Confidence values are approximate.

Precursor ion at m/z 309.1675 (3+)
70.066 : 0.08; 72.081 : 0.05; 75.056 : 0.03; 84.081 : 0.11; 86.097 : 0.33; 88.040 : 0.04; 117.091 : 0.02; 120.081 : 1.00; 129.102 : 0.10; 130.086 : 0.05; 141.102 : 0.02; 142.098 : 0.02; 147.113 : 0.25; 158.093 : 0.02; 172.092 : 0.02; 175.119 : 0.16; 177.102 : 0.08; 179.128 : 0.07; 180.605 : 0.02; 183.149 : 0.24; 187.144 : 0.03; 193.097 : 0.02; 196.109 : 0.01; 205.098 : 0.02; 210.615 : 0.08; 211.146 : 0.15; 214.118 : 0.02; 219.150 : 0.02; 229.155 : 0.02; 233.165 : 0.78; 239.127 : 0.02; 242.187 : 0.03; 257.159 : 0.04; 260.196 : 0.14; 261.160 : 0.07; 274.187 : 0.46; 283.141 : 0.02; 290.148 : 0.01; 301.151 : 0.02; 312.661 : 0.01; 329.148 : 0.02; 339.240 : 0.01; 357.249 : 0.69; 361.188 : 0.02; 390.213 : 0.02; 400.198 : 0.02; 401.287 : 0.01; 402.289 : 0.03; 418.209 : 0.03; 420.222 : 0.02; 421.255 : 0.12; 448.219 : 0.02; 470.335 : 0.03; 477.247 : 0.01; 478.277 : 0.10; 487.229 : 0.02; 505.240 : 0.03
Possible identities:
1. DKGFGFVR (confident, 98%)
Chemical formula: C43H64N12O11 | Mass error: -1.2 ppm | Share of listed intensity explained: 38% | Bonds covered: 5 of 7 | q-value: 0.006 | Neutral mass: 924.481 Da | Residues the ladder does not order: D1-G3
Explained peaks:
- V immonium, 72.081
- K-17 immonium, 84.081
- a_1, 88.040
- F immonium, 120.081
- y_1-17, 158.093
- y_1, 175.119
- y_2-17, 257.159
- y_2, 274.187
- b_3-18, 283.141
- b_3, 301.151
- int. KGFG, 390.213
- a_4, 420.222
- y_3, 421.255
- b_4, 448.219
- a_5, 477.247
- y_4, 478.277
- b_5-18, 487.229
- b_5, 505.240

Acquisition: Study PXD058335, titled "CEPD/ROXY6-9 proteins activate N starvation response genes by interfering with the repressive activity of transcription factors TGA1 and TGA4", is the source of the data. The sample was taken from Arabidopsis thaliana. Recorded for this sample: strain: Col-0; material: root; treatment: biotin 150 µM, 1 h; extract: streptavidin pull-down of biotinylated proteins. The peptides result from digestion with trypsin. Spectra were acquired on Q Exactive HF. Note that fragments of known charge are reported as if singly charged.